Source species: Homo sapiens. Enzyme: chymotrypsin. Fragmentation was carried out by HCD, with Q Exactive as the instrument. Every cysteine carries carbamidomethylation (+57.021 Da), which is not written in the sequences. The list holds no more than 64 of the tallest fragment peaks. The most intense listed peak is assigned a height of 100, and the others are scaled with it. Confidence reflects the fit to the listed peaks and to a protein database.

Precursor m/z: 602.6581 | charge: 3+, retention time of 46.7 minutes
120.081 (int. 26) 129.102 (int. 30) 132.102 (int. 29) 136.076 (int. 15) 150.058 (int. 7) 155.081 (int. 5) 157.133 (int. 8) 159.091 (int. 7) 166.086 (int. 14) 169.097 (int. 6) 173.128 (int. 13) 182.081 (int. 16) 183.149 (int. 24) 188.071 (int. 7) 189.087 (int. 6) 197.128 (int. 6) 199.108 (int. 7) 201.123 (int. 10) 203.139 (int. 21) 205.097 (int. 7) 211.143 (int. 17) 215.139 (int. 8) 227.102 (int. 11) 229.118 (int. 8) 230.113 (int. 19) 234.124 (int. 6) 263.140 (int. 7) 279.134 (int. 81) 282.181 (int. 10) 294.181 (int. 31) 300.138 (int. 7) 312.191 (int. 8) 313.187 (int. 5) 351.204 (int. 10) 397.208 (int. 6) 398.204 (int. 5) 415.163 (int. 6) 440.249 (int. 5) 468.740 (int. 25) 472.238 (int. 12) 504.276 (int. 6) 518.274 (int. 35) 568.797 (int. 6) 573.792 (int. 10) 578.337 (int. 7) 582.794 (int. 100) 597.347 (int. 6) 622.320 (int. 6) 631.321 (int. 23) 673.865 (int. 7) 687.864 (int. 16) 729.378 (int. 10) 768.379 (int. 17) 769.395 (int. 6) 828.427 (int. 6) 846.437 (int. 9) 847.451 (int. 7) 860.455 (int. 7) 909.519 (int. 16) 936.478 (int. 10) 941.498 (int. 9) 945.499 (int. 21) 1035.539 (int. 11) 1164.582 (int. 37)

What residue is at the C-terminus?
The residue is leucine or isoleucine (L/I).

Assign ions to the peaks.
y(1): 132.102
y(2): 203.139
int PLT-H2O: 294.181
int PLT: 312.191
y(3)-H2O: 313.187
int EPAV: 397.208
int PLTQ: 440.249
b(8)++: 468.740
b(9)++: 518.274
b(10)-H2O++: 573.792
b(10)++: 582.794
b(11)++: 631.321
b(12)++: 687.864
b(13)-H2O++: 729.378
b(6): 768.379
b(8): 936.478
b(9): 1035.539
b(10): 1164.582

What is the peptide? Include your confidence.
HTRLMEPAVEPLTQAL, confident

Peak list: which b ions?
b6, b8, b9, b10, b11 and b12.

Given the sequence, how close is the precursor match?
+1.1 ppm, based on a calculated m/z of 602.6575.